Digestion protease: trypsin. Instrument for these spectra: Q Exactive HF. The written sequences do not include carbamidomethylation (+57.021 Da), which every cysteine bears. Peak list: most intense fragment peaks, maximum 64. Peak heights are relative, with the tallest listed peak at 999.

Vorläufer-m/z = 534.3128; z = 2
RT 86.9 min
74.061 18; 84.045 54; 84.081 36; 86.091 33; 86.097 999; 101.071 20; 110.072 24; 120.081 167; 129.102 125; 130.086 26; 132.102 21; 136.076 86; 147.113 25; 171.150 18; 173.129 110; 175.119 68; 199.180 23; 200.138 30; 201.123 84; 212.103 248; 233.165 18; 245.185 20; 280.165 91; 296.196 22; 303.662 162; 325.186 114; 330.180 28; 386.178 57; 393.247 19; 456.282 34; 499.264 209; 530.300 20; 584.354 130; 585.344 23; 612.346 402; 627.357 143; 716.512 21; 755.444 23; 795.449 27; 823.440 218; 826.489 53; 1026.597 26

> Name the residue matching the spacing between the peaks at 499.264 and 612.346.
Subtraction gives 113.082, which matches the residue mass of leucine or isoleucine (L/I) (113.084).

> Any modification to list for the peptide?
No, there is none to report.

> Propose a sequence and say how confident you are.
RNDLIPNLL, 0.98

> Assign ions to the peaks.
86.097 is imm(L/I); 132.102 is y(1); 212.103 is int PN; 245.185 is y(2); 325.186 is int IPN; 386.178 is b(3); 456.282 is y(4); 499.264 is b(4); 584.354 is a(5); 612.346 is b(5); 795.449 is a(7); 823.440 is b(7)

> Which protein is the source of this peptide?
LemA family protein (lemA, Q93D94), residues 45 to 53.